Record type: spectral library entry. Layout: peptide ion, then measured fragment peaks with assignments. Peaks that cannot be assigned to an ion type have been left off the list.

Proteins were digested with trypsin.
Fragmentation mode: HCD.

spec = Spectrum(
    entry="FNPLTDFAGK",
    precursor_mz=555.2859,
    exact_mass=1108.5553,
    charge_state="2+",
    peak_list=[(120.081,100,"immonium F"),(129.102,15,"y1-H2O"),(130.087,6,"y1-NH3"),(147.113,17,"y1"),(183.150,24,"int. PL-CO"),(204.135,9,"y2"),(211.144,15,"int. PL"),(215.139,4,"int. LT"),(234.124,6,"a2"),(245.093,16,"b2-NH3"),(262.118,19,"b2"),(275.171,5,"y3"),(359.168,4,"b3"),(415.724,5,"y8-H2O(2+)"),(422.239,10,"y4"),(424.728,19,"y8(2+)"),(427.215,3,"int. PLTD"),(435.187,3,"int. TDFA"),(537.268,5,"y5"),(574.288,4,"int. PLTDF"),(638.314,34,"y6"),(645.320,4,"int. PLTDFA"),(751.395,15,"y7"),(848.452,47,"y8")]
)
Confidence: 99%

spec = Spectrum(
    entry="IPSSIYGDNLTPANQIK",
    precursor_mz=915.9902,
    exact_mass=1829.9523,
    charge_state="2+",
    peak_list=[(129.103,7,"y1-H2O"),(147.113,12,"y1"),(183.149,18,"a2"),(185.093,12,"int. PS"),(211.144,16,"b2"),(254.114,17,"int. PSS-H2O"),(260.197,8,"y2"),(270.145,6,"int. TPA"),(272.125,11,"int. PSS"),(283.142,8,"int. PAN"),(298.177,9,"b3"),(357.215,16,"a4"),(367.198,35,"b4-H2O"),(385.209,32,"b4"),(411.197,13,"int. PANQ"),(470.298,20,"a5"),(480.281,19,"b5-H2O"),(498.294,12,"b5"),(502.300,6,"y4"),(524.286,10,"int. PANQI"),(548.274,10,"int. PSSIY"),(633.365,5,"a6"),(653.364,11,"y6-NH3"),(661.358,9,"b6"),(670.389,100,"y6"),(771.439,27,"y7"),(833.408,5,"b8"),(859.437,17,"y16(2+)"),(884.518,11,"y8"),(907.465,5,"precursor-NH3(2+)"),(947.444,10,"b9"),(998.568,21,"y9"),(1113.584,7,"y10"),(1143.566,8,"b11-H2O"),(1161.575,8,"b11"),(1170.612,49,"y11"),(1316.653,7,"y12-NH3"),(1333.679,56,"y12"),(1446.745,8,"y13"),(1533.781,7,"y14"),(1620.808,12,"y15")]
)
Confidence: 90%

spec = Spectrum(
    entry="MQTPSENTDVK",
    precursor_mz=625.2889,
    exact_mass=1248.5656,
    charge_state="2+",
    peak_list=[(101.072,10,"immonium Q"),(104.053,67,"immonium M"),(129.103,19,"y1-H2O"),(130.087,9,"y1-NH3"),(147.113,19,"y1"),(243.081,27,"b2-NH3"),(244.093,9,"int. EN"),(246.183,20,"y2"),(260.107,80,"b2"),(344.127,11,"b3-NH3"),(361.155,27,"b3"),(361.205,9,"y3"),(445.219,19,"y8(2+)"),(486.734,14,"y9-H2O(2+)"),(495.744,14,"y9(2+)"),(792.379,11,"y7"),(871.429,10,"y8-H2O"),(889.427,100,"y8"),(990.482,55,"y9")]
)
Confidence: 99%

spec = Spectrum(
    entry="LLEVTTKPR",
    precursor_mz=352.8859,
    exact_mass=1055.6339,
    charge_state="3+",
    peak_list=[(102.055,15,"immonium E"),(175.119,100,"y1"),(199.181,47,"a2"),(242.151,10,"y4-H2O(2+)"),(272.171,39,"y2"),(301.683,26,"y5(2+)"),(351.222,20,"y6(2+)"),(400.265,20,"y3"),(406.733,36,"y7-H2O(2+)"),(415.739,20,"y7(2+)"),(472.281,12,"y8(2+)"),(501.314,40,"y4"),(602.362,82,"y5"),(701.430,44,"y6"),(830.467,14,"y7")]
)
Confidence: 99%